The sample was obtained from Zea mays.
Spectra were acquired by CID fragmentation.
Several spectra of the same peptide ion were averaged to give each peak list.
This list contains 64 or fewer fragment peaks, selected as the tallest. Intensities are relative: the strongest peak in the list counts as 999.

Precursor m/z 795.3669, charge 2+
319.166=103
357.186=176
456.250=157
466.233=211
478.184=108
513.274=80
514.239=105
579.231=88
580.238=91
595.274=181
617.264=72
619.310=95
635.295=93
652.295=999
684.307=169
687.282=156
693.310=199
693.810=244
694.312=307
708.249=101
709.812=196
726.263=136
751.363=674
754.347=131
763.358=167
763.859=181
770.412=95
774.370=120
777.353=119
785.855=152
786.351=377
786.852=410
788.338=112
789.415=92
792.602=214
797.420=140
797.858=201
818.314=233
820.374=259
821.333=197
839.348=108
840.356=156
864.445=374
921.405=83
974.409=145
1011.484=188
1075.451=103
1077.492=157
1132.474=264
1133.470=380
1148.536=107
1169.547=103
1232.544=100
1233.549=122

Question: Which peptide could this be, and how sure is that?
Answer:
  GFTDGTM[Oxidation]IVGEFSGR 0.99

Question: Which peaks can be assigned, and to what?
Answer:
319.17 y3
466.23 y4
478.18 b5
579.23 b6
595.27 y5
652.30 y6
684.31 y13-H2O++
693.31 y13++
693.81 y13++ isotope
694.31 y13++ 2nd isotope
708.25 b7-H2O
726.26 b7
751.36 y7
763.36 p-CH4SO++
763.86 p-CH4SO++ isotope
786.35 p-H2O++
786.85 p-H2O++ isotope
821.33 b8-H2O
839.35 b8
864.45 y8
1011.48 y9
1169.55 y11

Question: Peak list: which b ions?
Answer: b5, b6, b7 and b8.

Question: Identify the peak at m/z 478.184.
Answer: Peak at m/z 478.184, assigned b5: the first 5 residues (GFTDG), charge 1+.

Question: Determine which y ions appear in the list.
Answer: y3, y4, y5, y6, y7, y8, y9, y11 and y13.

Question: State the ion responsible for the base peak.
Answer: The peak at m/z 652.295 is the ion y6, which here means the last 6 residues (GEFSGR), charge 1+.